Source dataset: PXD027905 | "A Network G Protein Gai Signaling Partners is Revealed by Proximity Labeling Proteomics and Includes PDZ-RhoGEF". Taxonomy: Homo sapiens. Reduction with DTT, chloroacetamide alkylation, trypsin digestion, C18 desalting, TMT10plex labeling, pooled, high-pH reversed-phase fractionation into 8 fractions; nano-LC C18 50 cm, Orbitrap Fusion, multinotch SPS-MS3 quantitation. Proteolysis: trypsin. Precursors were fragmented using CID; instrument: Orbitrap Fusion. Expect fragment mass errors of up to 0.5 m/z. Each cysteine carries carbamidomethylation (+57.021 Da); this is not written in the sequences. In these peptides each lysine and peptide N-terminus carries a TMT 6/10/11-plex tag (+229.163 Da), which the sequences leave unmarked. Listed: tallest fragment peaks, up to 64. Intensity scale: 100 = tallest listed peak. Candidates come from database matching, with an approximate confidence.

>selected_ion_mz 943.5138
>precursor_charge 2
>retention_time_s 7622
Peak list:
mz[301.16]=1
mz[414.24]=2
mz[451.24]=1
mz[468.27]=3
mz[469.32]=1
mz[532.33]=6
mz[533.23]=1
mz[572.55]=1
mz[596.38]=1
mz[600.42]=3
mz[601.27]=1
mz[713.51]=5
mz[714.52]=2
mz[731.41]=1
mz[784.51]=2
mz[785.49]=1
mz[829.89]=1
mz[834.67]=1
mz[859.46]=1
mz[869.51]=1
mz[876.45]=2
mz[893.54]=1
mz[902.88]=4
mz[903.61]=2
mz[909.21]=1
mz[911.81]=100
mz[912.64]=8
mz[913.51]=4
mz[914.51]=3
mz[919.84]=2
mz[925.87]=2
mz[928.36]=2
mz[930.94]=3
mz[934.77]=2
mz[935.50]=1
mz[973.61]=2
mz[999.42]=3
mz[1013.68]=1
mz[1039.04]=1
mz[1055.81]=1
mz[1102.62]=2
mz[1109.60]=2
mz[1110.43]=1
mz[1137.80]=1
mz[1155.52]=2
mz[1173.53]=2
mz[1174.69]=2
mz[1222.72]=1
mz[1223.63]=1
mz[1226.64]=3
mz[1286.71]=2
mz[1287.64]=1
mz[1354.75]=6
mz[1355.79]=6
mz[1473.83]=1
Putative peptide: ALWLAENQAQPM[+15.9949]LR (almost certain, 99%)
Molecular formula: C81[13C]4H137N22[15N]O23S
Calculated monoisotopic mass: 1885.0083 Da
Precursor error: +2.5 ppm
Cleavages seen: 7 of 13
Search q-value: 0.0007
Protein match: Protein scribble homolog (SCRIB, Q14160)
Taxon: Homo sapiens
Marked peaks: 532.33 -> y4, 731.41 -> y6, 1173.53 -> y10, 1286.71 -> y11, 600.42 -> b3, 713.51 -> b4, 784.51 -> b5, 913.51 -> b6, 1226.64 -> b9, 1354.75 -> b10, 934.77 -> precursor-H2O^2, 533.23 -> y4 iso1, 601.27 -> b3 iso1, 714.52 -> b4 iso1, 785.49 -> b5 iso1, 914.51 -> b6 iso1, 1287.64 -> y11 iso1, 1355.79 -> b10 iso1